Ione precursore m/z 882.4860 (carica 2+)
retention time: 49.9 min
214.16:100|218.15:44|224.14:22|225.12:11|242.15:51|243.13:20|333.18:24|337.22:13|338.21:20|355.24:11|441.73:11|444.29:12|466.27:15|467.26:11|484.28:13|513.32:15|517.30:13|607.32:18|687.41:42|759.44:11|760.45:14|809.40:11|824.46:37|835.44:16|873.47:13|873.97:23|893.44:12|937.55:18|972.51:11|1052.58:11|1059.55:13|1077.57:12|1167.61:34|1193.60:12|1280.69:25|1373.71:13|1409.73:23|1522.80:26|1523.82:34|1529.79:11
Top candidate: QIIELN[+0.9840]DIHGLAIDAK (confidence 0.99)
Molecular formula: C78H130N20O26
Calculated mass: 1762.9465 Da
Error: +6.2 ppm
Matched intensity: 81%
Protein match: Ommochrome-binding protein-like (LOC113515377, A0A6J1WT18)
Explained peaks:
214.16:100 (a2)|218.15:44 (y2)|224.14:22 (b2-H2O)|225.12:11 (b2-NH3)|242.15:51 (b2)|243.13:20 (?)|333.18:24 (y3)|337.22:13 (b3-H2O)|338.21:20 (b3-NH3)|355.24:11 (b3)|441.73:11 (?)|444.29:12 (?)|466.27:15 (b4-H2O)|467.26:11 (b4-NH3)|484.28:13 (b4)|513.32:15 (?)|517.30:13 (y5)|607.32:18 (?)|687.41:42 (y7)|759.44:11 (?)|760.45:14 (?)|809.40:11 (b7-H2O)|824.46:37 (y8)|835.44:16 (?)|873.47:13 (precursor-H2O²⁺)|873.97:23 (precursor-NH3²⁺)|893.44:12 (?)|937.55:18 (y9)|972.51:11 (?)|1052.58:11 (y10)|1059.55:13 (b9-H2O)|1077.57:12 (b9)|1167.61:34 (y11)|1193.60:12 (?)|1280.69:25 (y12)|1373.71:13 (?)|1409.73:23 (y13)|1522.80:26 (y14)|1523.82:34 (y14+i)|1529.79:11 (b14-NH3)

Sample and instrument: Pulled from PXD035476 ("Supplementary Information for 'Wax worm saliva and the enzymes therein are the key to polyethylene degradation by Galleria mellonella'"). Organism: Galleria mellonella. The peptides result from digestion with trypsin. Instrument of acquisition: Q Exactive HF.